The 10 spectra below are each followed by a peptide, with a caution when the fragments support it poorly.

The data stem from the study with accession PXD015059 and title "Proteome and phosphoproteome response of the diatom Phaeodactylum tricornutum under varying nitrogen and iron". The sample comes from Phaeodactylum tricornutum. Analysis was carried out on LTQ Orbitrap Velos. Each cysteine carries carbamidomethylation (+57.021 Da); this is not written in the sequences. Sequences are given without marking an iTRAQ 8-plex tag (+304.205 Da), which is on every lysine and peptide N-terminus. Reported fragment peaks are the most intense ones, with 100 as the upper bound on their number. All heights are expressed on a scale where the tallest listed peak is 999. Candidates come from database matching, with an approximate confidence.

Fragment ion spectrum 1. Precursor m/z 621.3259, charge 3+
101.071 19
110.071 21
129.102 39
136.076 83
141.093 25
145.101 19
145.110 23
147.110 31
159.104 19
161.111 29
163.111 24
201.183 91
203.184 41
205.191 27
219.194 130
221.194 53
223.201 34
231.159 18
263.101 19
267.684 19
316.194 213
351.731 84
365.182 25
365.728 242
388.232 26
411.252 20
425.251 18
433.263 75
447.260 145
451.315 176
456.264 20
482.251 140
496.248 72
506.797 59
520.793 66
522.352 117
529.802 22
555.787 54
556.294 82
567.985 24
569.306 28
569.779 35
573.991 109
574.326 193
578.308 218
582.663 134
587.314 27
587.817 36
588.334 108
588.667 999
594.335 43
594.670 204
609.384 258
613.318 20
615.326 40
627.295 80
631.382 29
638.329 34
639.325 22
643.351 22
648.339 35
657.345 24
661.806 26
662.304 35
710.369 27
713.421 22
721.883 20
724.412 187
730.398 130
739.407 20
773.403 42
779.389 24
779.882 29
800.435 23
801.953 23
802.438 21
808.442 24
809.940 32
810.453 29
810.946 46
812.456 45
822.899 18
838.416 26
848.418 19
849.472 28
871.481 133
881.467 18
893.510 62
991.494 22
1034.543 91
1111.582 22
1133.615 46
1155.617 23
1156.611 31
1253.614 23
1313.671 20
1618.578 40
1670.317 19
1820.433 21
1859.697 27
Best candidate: RTS[Phospho]VYFDSAK
Estimated probability: 85%
Alternative assignments: RT[Phospho]SVYFDSAK 10%
Residues whose order the peaks leave open: T2-S3
Peak annotations (first sequence): 136.076: Imm-Y | 231.159: b1 2+ | 263.101: int(FD) | 316.194: b3-H3PO4 2+ | 365.182: b3 2+ | 365.728: b4-H3PO4 2+ | 447.260: b5-H3PO4 2+ | 451.315: y1 | 496.248: b5 2+ | 520.793: b6-H3PO4 2+ | 522.352: y2 | 569.779: b6 2+ | 578.308: b7-H3PO4 2+ | 588.667: p-H3PO4 3+ | 609.384: y3 | 615.326: p-H2O 3+ | 627.295: b7 2+ | 631.382: b3-H3PO4 | 657.345: b9-H3PO4 2+ | 661.806: b8-H2O 2+ | 662.304: b8-NH3 2+ | 724.412: y4 | 871.481: y5 | 893.510: b5-H3PO4 | 991.494: b5 | 1034.543: y6 | 1133.615: y7 | 1155.617: b7-H3PO4 | 1156.611: b7-H3PO4 isotope | 1313.671: b9-H3PO4

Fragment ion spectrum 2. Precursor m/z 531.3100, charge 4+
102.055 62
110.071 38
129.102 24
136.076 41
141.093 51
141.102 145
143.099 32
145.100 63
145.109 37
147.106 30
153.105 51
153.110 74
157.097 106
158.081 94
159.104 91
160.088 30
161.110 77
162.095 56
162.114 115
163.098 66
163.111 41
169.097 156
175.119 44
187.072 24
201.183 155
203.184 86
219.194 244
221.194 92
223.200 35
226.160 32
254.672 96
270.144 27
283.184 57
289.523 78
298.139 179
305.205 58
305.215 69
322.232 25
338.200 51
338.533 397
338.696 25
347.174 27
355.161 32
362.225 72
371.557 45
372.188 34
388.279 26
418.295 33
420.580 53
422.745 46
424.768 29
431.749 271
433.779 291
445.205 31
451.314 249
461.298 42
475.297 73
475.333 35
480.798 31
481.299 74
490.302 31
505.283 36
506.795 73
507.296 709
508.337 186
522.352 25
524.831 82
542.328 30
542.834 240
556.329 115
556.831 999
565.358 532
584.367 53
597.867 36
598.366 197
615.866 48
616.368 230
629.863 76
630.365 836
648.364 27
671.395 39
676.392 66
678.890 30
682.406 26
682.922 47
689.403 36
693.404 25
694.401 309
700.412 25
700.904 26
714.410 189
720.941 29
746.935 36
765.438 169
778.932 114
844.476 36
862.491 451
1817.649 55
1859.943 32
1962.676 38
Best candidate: EKM[Oxidation]VFPAEGGK isolated at M+1
Estimated probability: 99%
Residues whose order the peaks leave open: none
Peak annotations: 102.055: Imm-E | 141.102: int(PA-CO) | 169.097: int(PA) | 187.072: int(EG) | 226.160: y1 2+ | 254.672: y2 2+ | 283.184: y3 2+ | 298.139: int(PAE) | 305.215: cleaved tag | 338.696: y4-H2O 2+ | 355.161: int(PAEG) | 422.745: y6-H2O 2+ | 431.749: y6 2+ | 433.779: b2 2+ | 445.205: int(FPAE) | 451.314: y1 | 505.283: y7 2+ | 507.296: b3 2+ | 508.337: y2 | 556.831: b4 2+ | 565.358: y3 | 630.365: b5 2+ | 676.392: y4-H2O | 678.890: b6 2+ | 694.401: y4 | 714.410: b7 2+ | 765.438: y5 | 778.932: b8 2+ | 844.476: y10 2+ | 862.491: y6

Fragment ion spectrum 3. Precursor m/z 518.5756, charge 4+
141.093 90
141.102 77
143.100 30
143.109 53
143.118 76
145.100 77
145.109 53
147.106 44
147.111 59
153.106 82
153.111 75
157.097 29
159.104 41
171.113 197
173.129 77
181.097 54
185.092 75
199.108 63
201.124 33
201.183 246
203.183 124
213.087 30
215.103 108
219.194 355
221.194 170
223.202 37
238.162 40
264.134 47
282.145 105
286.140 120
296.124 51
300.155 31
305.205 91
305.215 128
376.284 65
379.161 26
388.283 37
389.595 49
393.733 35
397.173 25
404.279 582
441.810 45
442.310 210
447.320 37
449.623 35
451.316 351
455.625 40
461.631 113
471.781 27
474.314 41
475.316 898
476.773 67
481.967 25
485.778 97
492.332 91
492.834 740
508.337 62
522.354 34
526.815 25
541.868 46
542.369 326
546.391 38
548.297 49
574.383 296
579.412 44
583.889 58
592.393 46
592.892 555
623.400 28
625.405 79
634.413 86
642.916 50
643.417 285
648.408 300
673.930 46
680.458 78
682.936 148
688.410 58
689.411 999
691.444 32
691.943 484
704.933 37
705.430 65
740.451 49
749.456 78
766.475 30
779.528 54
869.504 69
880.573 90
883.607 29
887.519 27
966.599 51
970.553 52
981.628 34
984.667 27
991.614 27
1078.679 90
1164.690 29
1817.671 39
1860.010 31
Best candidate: VAVDPTTVTKK
Estimated probability: 99%
Residues whose order the peaks leave open: none
Peak annotations: 143.118: int(AV-CO) | 171.113: int(AV) | 173.129: int(TV-CO) | 181.097: int(PT-H2O) | 185.092: int(DP-CO) | 199.108: int(PT) | 201.124: int(TV) | 213.087: int(DP) | 215.103: int(VD) | 282.145: int(PTT-H2O) | 286.140: int(AVD) | 300.155: int(PTT) | 305.215: cleaved tag | 376.284: a1 | 404.279: b1 | 442.310: y2 2+ | 447.320: a2 | 451.316: y1 | 461.631: y7 3+ | 475.316: b2 | 492.834: y3 2+ | 542.369: y4 2+ | 546.391: a3 | 574.383: b3 | 583.889: y5-H2O 2+ | 592.892: y5 2+ | 634.413: y6-H2O 2+ | 643.417: y6 2+ | 682.936: y7-H2O 2+ | 689.411: b4 | 691.943: y7 2+ | 740.451: y8-H2O 2+ | 749.456: y8 2+ | 869.504: b6-H2O | 883.607: y2 | 970.553: b7-H2O | 984.667: y3

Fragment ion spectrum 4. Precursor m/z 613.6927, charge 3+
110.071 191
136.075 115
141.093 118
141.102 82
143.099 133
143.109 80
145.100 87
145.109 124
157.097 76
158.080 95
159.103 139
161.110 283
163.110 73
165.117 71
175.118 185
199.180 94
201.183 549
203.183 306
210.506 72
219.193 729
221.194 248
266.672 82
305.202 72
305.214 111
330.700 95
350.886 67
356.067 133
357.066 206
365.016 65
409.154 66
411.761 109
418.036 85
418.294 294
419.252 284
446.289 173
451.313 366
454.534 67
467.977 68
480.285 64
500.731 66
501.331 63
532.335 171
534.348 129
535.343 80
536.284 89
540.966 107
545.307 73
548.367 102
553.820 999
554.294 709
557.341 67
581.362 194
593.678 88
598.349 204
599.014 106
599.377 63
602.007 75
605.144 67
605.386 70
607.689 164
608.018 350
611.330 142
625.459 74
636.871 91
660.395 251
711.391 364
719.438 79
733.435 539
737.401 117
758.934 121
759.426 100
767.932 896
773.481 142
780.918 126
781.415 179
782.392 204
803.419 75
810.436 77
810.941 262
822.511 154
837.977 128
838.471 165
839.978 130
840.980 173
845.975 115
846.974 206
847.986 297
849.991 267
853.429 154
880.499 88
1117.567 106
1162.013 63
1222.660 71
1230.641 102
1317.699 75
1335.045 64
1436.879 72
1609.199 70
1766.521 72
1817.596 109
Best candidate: LTVDFHTNKR
Estimated probability: 99%
Residues whose order the peaks leave open: T2-V3, T7-K9
Peak annotations: 110.071: Imm-H | 175.118: y1 | 305.214: cleaved tag | 411.761: y4 2+ | 418.294: b1 | 480.285: y5 2+ | 501.331: b2-H2O | 545.307: y6-NH3 2+ | 553.820: y6 2+ | 607.689: p-H2O 3+ | 608.018: p-NH3 3+ | 611.330: y7 2+ | 711.391: y9 2+ | 733.435: b4 | 822.511: y4 | 880.499: b5

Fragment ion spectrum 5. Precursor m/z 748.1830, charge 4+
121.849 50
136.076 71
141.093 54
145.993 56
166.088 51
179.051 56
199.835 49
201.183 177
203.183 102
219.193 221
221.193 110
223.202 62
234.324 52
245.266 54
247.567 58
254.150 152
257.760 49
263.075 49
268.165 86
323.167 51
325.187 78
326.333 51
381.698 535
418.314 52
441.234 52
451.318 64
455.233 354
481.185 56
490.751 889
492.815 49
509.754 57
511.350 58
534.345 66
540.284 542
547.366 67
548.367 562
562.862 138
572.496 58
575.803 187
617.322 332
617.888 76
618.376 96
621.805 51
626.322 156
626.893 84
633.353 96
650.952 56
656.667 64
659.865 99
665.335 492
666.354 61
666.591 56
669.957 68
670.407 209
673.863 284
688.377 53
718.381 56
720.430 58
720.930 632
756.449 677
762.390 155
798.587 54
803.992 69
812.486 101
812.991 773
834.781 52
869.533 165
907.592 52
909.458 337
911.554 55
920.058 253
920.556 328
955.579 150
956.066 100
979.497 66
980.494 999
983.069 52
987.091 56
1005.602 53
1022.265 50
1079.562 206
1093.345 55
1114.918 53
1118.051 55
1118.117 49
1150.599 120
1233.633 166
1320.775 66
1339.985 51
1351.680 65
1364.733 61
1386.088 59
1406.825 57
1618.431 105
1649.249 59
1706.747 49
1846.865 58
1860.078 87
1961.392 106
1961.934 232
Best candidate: GTSDPFAVATLIATSQGSKPK isolated at M+1
Estimated probability: 99%
Residues whose order the peaks leave open: G1-D4, G17-K19
Peak annotations: 451.318: y1 | 548.367: y2 | 562.862: y5 2+ | 617.888: y6-H2O 2+ | 618.376: y6-NH3 2+ | 626.893: y6 2+ | 665.335: b4 | 670.407: y7 2+ | 720.930: y8 2+ | 756.449: y9 2+ | 762.390: b5 | 803.992: y10-H2O 2+ | 812.991: y10 2+ | 869.533: y11 2+ | 909.458: b6 | 920.058: y12 2+ | 920.556: y12 2+ isotope | 955.579: y13 2+ | 956.066: y13 2+ isotope | 980.494: b7 | 1079.562: b8 | 1150.599: b9 | 1233.633: b10-H2O | 1364.733: b11

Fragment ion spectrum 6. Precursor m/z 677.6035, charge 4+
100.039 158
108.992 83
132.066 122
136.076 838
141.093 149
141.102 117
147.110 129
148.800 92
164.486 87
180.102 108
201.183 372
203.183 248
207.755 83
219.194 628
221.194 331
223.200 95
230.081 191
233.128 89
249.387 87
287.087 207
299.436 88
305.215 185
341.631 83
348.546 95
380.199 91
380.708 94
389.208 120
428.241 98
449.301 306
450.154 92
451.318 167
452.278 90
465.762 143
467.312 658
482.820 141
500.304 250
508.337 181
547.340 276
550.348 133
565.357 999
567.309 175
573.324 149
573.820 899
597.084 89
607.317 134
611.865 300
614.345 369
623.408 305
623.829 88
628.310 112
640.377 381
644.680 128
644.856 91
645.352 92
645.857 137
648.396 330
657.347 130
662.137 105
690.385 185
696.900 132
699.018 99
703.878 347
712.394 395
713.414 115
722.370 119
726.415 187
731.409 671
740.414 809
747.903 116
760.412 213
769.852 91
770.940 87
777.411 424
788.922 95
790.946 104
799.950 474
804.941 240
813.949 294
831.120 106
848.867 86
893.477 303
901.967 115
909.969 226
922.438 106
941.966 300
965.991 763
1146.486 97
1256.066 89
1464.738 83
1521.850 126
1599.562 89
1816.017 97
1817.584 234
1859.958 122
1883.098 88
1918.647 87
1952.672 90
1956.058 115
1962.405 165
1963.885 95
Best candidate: FDKM[Oxidation]PYSM[Oxidation]QNLM[Oxidation]GGK
Estimated probability: 95%
Residues whose order the peaks leave open: P5-Y6, S7-N10
Peak annotations: 136.076: Imm-Y | 305.215: cleaved tag | 451.318: y1 | 452.278: b1 | 500.304: b3 2+ | 508.337: y2 | 547.340: y3-H2O | 565.357: y3 | 567.309: b2 | 573.820: b4 2+ | 648.396: y4-CH4SO | 703.878: b6 2+ | 712.394: y4 | 941.966: b10 2+

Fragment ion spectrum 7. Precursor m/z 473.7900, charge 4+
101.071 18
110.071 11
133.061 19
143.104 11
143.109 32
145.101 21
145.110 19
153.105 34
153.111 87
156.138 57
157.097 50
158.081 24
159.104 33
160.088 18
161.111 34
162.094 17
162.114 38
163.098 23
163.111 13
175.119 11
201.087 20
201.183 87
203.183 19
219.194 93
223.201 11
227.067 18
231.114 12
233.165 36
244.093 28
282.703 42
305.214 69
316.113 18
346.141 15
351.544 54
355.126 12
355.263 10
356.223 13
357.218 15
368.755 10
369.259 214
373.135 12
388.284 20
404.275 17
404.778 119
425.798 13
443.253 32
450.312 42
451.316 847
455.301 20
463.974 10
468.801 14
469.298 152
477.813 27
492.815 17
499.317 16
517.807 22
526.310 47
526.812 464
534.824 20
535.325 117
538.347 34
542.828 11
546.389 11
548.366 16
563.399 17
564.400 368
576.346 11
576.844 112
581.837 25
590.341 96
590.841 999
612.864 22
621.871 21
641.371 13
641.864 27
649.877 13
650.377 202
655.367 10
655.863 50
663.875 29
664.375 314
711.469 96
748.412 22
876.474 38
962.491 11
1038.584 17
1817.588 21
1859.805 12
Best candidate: KAEDQFLK isolated at M+1
Estimated probability: 99%
Residues whose order the peaks leave open: none
Peak annotations: 101.071: Imm-Q | 201.087: int(AE) | 244.093: int(DQ) | 282.703: y2 2+ | 305.214: cleaved tag | 316.113: int(AED) | 355.126: int(EDQ-H2O) | 369.259: b1 2+ | 373.135: int(EDQ) | 404.778: b2 2+ | 451.316: y1 | 469.298: b3 2+ | 517.807: b4-H2O 2+ | 526.812: b4 2+ | 546.389: y2-H2O | 564.400: y2 | 581.837: b5-H2O 2+ | 590.841: b5 2+ | 655.367: b6-H2O 2+ | 655.863: b6-NH3 2+ | 664.375: b6 2+ | 711.469: y3

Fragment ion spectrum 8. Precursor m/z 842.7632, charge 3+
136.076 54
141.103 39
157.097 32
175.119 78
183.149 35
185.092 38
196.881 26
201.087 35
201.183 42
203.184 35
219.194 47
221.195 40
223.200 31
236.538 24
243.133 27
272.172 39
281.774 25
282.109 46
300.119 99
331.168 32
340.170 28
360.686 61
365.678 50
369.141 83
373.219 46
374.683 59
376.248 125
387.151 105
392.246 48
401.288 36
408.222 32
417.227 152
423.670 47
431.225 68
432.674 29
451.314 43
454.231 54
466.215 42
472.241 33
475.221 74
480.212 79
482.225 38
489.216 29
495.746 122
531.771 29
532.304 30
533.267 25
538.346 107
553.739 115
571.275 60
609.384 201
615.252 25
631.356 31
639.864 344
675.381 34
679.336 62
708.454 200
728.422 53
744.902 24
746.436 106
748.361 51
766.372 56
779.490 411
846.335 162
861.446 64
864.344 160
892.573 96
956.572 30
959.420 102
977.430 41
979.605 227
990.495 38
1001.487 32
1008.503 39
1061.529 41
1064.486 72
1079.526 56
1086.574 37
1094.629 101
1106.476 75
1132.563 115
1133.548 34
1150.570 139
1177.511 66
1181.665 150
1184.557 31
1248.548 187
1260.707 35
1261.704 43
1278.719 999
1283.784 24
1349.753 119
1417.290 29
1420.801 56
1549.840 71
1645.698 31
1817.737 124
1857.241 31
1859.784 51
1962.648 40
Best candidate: ASS[Phospho]M[Oxidation]SIEAAPSDSLAVAHLIR
Estimated probability: 55%
Alternative assignments: AS[Phospho]SM[Oxidation]SIEAAPSDSLAVAHLIR 45%
Peak annotations (first sequence): 157.097: int(PS-CO) | 175.119: y1 | 185.092: int(PS) | 201.087: int(EA) | 243.133: int(IE) | 282.109: int(PSD-H2O) | 300.119: int(PSD) | 376.248: b1 | 387.151: int(PSDS) | 401.288: y3 | 532.304: b3-H3PO4 | 538.346: y4 | 571.275: int(PSDSLA) | 609.384: y5 | 631.356: y12-NH3 2+ | 639.864: y12 2+ | 675.381: y13 2+ | 679.336: b4-H3PO4 | 708.454: y6 | 766.372: b5-H3PO4 | 779.490: y7 | 846.335: b5-H2O | 864.344: b5 | 892.573: y8 | 959.420: b6-H2O | 977.430: b6 | 979.605: y9 | 1008.503: b7-H3PO4 | 1079.526: b8-H3PO4 | 1094.629: y10 | 1106.476: b7 | 1150.570: b9-H3PO4 | 1177.511: b8 | 1181.665: y11 | 1184.557: b9-CH4SO | 1248.548: b9 | 1260.707: y12-H2O | 1261.704: y12-NH3 | 1278.719: y12 | 1349.753: y13 | 1420.801: y14 | 1549.840: y15

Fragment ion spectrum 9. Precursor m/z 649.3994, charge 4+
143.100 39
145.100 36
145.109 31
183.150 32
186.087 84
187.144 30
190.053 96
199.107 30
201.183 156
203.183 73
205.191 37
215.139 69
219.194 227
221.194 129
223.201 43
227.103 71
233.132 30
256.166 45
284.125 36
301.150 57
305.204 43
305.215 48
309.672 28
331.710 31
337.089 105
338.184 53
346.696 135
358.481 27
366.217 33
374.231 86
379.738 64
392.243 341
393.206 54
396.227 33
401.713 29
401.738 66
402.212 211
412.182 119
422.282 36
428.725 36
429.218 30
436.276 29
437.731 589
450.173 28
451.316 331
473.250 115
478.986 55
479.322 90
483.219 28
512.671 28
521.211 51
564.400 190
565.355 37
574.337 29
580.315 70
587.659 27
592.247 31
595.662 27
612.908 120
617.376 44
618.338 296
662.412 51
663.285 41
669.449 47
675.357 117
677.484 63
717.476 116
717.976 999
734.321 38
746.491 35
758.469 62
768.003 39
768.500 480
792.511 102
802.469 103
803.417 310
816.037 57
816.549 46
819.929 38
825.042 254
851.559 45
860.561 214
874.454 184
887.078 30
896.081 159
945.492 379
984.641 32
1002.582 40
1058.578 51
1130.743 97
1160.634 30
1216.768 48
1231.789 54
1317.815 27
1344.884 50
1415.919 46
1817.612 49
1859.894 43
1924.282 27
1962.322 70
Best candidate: SPEGQAALTPIKDLIK isolated at M+1
Estimated probability: 99%
Residues whose order the peaks leave open: P2-E3
Peak annotations: 186.087: int(GQ) | 187.144: int(LT-CO) | 199.107: int(TP) | 215.139: int(LT) | 227.103: int(PE) | 256.166: int(AAL) | 284.125: int(PEG) | 305.215: cleaved tag | 392.243: b1 | 412.182: int(PEGQ) | 451.316: y1 | 478.986: y7 3+ | 479.322: y7 3+ isotope | 483.219: int(PEGQA) | 512.671: y8 3+ | 564.400: y2 | 612.908: y5 2+ | 618.338: b3 | 669.449: y6 2+ | 675.357: b4 | 677.484: y3 | 717.976: y7 2+ | 758.469: int(PIKD) | 768.500: y8 2+ | 792.511: y4 | 803.417: b5 | 816.037: y9-H2O 2+ | 816.549: y9-H2O 2+ isotope | 825.042: y9 2+ | 851.559: y10-H2O 2+ | 860.561: y10 2+ | 874.454: b6 | 887.078: y11-H2O 2+ | 896.081: y11 2+ | 945.492: b7 | 984.641: int(PIKDLI) | 1058.578: b8

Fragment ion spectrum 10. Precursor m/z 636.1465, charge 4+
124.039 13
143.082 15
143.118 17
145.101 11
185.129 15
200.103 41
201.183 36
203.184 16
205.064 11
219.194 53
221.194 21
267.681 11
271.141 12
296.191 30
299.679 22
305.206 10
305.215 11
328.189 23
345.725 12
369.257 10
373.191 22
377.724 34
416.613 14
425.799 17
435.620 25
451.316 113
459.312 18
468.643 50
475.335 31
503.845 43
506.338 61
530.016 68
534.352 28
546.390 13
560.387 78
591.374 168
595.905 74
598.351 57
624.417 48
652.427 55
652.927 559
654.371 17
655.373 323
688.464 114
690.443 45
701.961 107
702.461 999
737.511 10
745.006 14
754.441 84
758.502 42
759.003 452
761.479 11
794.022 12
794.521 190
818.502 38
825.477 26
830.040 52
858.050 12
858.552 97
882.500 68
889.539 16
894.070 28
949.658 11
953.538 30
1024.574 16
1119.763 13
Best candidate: KIVGIAGGVLAAGAVGM[Oxidation]K isolated at M+1
Estimated probability: 99%
Residues whose order the peaks leave open: none
Peak annotations: 143.082: int(AA) | 185.129: int(IA) | 200.103: int(AAG) | 205.064: int(GM[Oxidation]) | 267.681: y2-CH4SO 2+ | 271.141: int(AAGA) | 296.191: y3-CH4SO 2+ | 299.679: y2 2+ | 305.215: cleaved tag | 328.189: y3 2+ | 345.725: y4-CH4SO 2+ | 369.257: b1 2+ | 377.724: y4 2+ | 425.799: b2 2+ | 451.316: y1 | 475.335: b3 2+ | 503.845: b4 2+ | 534.352: y2-CH4SO | 560.387: b5 2+ | 591.374: y3-CH4SO | 595.905: b6 2+ | 598.351: y2 | 624.417: b7 2+ | 652.927: b8 2+ | 655.373: y3 | 690.443: y4-CH4SO | 702.461: b9 2+ | 737.511: b1 | 754.441: y4 | 759.003: b10 2+ | 761.479: y5-CH4SO | 794.521: b11 2+ | 818.502: y6-CH4SO | 825.477: y5 | 830.040: b12 2+ | 858.552: b13 2+ | 882.500: y6 | 889.539: y7-CH4SO | 894.070: b14 2+ | 949.658: b3 | 953.538: y7 | 1024.574: y8 | 1119.763: b5